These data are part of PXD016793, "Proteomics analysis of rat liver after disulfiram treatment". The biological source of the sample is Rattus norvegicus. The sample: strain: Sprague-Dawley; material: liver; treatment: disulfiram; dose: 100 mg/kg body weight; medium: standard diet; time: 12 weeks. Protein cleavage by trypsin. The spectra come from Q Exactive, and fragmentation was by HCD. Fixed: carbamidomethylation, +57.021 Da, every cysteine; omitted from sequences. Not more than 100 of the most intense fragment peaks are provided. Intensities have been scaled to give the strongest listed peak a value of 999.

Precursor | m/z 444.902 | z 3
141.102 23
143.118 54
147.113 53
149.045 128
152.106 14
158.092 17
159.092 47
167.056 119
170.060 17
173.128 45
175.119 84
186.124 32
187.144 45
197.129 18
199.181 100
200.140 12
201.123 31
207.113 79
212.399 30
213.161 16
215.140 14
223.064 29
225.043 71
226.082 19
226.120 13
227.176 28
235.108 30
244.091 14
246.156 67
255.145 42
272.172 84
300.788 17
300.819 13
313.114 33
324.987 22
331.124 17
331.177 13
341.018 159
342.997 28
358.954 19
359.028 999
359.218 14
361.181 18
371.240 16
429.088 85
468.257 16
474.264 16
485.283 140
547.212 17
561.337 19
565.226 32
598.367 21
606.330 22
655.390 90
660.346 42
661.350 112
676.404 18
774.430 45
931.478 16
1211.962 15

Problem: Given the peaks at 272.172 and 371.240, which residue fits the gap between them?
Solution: A difference of 99.068 is observed; it matches valine (V), residue mass 99.068.

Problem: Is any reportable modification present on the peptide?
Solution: Nope.

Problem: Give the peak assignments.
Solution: 485.283 is y4; 655.390 is y6; 175.119 is y1; 272.172 is y2; 207.113 is a2; 255.145 is y2-NH3; 313.114 is int(ENS-H2O); 186.124 is y3²⁺; 565.226 is b5; 235.108 is b2; 598.367 is y5; 331.124 is int(ENS); 547.212 is b5-H2O; 158.092 is y1-NH3; 468.257 is y4-NH3; 371.240 is y3

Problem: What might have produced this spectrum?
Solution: SFENSLGINVPR
Est. probability: 0.99
Next best: n/a

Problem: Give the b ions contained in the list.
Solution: b2 and b5.